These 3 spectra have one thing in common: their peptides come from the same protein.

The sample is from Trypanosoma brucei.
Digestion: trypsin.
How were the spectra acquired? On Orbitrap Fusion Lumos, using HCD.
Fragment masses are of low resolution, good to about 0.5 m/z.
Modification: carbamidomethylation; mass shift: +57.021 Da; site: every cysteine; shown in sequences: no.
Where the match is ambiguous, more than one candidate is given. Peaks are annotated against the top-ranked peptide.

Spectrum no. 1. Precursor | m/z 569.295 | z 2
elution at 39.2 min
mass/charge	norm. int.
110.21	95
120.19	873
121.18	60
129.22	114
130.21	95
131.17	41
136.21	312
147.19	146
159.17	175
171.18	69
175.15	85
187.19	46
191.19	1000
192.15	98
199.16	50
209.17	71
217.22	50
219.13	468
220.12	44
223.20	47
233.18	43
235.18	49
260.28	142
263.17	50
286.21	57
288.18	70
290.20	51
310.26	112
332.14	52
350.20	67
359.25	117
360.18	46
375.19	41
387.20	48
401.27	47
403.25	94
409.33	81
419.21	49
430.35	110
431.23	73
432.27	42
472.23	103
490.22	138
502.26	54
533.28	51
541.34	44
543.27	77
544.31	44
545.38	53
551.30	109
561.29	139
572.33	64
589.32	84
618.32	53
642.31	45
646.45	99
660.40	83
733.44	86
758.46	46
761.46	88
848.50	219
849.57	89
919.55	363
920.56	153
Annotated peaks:
147.19 → y1
260.28 → y2
430.35 → y4
545.38 → y5
646.45 → y6
761.46 → y7
848.50 → y8
919.55 → y9
219.13 → b2
290.20 → b3
129.22 → y1-H2O
191.19 → a2
359.25 → b4-H2O or y3
120.19 → immonium F
849.57 → y8 M+1
920.56 → y9 M+1
Best match: AFASDTDAVLK
Confidence: almost certain

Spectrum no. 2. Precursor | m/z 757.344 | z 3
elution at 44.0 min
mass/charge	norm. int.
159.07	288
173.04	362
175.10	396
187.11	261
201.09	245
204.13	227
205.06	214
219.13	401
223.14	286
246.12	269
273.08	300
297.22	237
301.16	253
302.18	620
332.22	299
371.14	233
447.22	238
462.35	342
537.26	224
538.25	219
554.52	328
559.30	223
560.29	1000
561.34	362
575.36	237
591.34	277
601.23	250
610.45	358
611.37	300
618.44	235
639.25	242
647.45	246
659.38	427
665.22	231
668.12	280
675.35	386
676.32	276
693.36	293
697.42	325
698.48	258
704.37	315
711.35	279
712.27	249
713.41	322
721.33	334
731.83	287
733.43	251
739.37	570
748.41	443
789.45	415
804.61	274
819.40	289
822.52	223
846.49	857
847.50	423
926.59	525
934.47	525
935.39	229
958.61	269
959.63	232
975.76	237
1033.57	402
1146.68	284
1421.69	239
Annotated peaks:
204.13 → y2
332.22 → y3
447.22 → y4
704.37 → y6
819.40 → y7
934.47 → y8
1033.57 → y9
1146.68 → y10
639.25 → y11++
668.12 → y12++
1421.69 → y13
711.35 → y13++
804.61 → y15++
926.59 → y17++
975.76 → y18++
173.04 → b2
187.11 → y2-NH3
559.30 → y5-NH3
302.18 → b3-H2O
610.45 → b12-H2O++
935.39 → y8 M+1
Best match: ATFVDEGESGMLVDDQEDKGK
Confidence: almost certain

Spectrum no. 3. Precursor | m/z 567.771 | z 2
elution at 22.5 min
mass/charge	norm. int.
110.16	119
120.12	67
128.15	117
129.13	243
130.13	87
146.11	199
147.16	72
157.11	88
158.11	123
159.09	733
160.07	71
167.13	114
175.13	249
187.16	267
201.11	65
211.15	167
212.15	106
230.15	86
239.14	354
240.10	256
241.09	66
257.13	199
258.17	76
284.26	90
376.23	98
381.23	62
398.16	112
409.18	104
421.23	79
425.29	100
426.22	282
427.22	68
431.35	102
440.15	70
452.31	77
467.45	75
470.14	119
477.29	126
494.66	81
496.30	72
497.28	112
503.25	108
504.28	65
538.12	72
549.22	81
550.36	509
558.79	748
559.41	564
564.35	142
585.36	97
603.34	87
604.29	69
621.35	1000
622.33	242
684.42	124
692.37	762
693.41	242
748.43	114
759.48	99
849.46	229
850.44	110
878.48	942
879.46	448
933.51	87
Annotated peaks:
175.13 → y1
376.23 → y3
477.29 → y4
564.35 → y5
621.35 → y6
692.37 → y7
878.48 → y8
257.13 → b2
759.48 → b7
157.11 → y1-H2O
158.11 → y1-NH3
603.34 → y6-H2O
239.14 → b2-H2O
425.29 → b3-H2O
426.22 → b3-NH3
496.30 → b4-H2O
497.28 → b4-NH3
558.79 → prec-H2O++
159.09 → immonium W
427.22 → b3-NH3 M+1
622.33 → y6 M+1
693.41 → y7 M+1
879.46 → y8 M+1
Best match: QQWAGSTSNR
Confidence: almost certain

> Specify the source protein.
DUF2779 domain-containing protein (Tb11.02.4660, Q384Y7).

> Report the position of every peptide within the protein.
QQWAGSTSNR (391-400), AFASDTDAVLK (446-456), ATFVDEGESGMLVDDQEDKGK (457-477).

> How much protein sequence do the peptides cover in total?
Covered residues: 42/967 (4%).